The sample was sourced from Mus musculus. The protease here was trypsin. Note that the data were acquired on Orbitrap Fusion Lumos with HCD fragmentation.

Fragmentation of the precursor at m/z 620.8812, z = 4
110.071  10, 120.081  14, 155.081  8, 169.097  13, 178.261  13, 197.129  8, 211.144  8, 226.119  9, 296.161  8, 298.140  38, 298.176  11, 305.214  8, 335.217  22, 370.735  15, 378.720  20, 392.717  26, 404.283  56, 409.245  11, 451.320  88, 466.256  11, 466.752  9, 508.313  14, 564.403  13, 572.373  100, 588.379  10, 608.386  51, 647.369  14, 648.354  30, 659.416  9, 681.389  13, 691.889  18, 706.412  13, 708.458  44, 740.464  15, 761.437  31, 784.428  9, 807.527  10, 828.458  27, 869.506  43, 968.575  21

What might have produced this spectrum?
* (+304.21)-VPAPAEVPVTPPTLVSGLK(+304.21) | high

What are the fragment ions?
451.32 [y1+]; 564.40 [y2+]; 708.46 [y4+]; 807.53 [y5+]; 608.39 [y9++]; 404.28 [b1+]; 572.37 [b3+]; 740.46 [b5+]; 869.51 [b6+]; 968.58 [b7+]; 169.10 [int. PA]; 197.13 [int. VP]; 296.16 [int. TPP]; 298.14 [int. PAE]; 298.18 [int. PVT]; 409.25 [int. PPTL]; 508.31 [int. PPTLV]; 305.21 [whole tag]

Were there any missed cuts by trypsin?
The peptide contains none.

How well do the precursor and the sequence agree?
m/z (calc) = 620.8800; error = +1.9 ppm.